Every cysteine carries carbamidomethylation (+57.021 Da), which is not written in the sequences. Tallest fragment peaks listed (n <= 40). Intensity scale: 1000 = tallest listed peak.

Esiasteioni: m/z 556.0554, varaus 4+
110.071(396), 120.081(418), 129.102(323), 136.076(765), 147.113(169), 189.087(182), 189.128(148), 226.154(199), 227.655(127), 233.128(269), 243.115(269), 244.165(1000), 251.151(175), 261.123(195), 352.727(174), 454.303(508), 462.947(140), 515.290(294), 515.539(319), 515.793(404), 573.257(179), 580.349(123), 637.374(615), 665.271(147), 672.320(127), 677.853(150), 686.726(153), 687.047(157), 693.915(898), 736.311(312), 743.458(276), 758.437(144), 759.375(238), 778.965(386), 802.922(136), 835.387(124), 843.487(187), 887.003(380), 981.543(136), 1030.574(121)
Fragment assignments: 244.165 y2 | 693.915 y12^2 | 136.076 imm. Y | 637.374 y11^2 | 454.303 y4 | 515.793 y19^4 M+2 | 110.071 imm. H | 778.965 y14^2 | 887.003 y16^2 | 129.102 y1-H2O | 515.539 y19^4 M+1 | 736.311 b7 | 515.290 y19^4 | 743.458 y13^2 | 243.115 b2-H2O | 233.128 a2 | 759.375 b14^2 | 226.154 y2-H2O | 261.123 b2 | 843.487 y15^2 | 189.087 internal-ST | 251.151 internal-LH | 352.727 y6^2 | 147.113 y1 | 686.726 y19^3 | 665.271 b6 | 462.947 y12^3 | 227.655 y4^2 | 835.387 b8 | 580.349 y10^2
Likeliest peptide: YPSTSEAVLNALRDLHPLPK [0.99]
Modifications: none; Molecular formula: C100H161N27O30; Monoisotopic mass: 2220.1903 Da; Error: +1.0 ppm; Residues whose order the peaks leave open: S3-T4, A11-D14, L15-H16, P17-L18

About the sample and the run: The sample: run type: standard. MS2 fragmentation method: HCD. The peptides are synthetic standards.